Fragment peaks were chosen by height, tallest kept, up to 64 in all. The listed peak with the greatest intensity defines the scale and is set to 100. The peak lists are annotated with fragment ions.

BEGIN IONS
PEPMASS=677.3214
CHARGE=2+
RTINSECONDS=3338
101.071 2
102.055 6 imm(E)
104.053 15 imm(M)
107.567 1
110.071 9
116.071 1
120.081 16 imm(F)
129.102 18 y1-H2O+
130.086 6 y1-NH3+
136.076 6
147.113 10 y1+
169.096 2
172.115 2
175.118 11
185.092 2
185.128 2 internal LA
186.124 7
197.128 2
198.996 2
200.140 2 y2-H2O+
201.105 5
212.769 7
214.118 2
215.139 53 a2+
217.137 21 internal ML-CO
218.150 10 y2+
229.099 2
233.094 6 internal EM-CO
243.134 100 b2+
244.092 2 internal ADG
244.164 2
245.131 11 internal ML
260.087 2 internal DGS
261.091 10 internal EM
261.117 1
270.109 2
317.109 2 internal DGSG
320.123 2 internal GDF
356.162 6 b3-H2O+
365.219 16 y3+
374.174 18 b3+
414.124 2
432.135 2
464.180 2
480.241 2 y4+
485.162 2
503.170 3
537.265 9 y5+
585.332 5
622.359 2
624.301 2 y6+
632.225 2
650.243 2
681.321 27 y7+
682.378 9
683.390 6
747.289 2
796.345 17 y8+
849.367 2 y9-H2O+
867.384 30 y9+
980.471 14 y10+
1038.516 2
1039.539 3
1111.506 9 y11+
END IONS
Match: IEMLADGSGDFAK - 0.99
Modifications: none
Formula: C58H92N14O21S
Precursor mass error: +0.0 ppm
Matched intensity: 80%
Bond coverage: 11 of 12
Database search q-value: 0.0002
Observed mass: 1352.628 Da
Order not shown by the fragments: I1-E2

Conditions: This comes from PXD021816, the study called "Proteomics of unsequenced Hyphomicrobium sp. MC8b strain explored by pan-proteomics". Material from Hyphomicrobium sp. MC8b was analysed. The sample: strain: MC8b; material: cells; medium: mineral minimal medium; time: exponential phase; genome: PRJEB40967. The digest was prepared with trypsin. Source instrument: Q Exactive HF.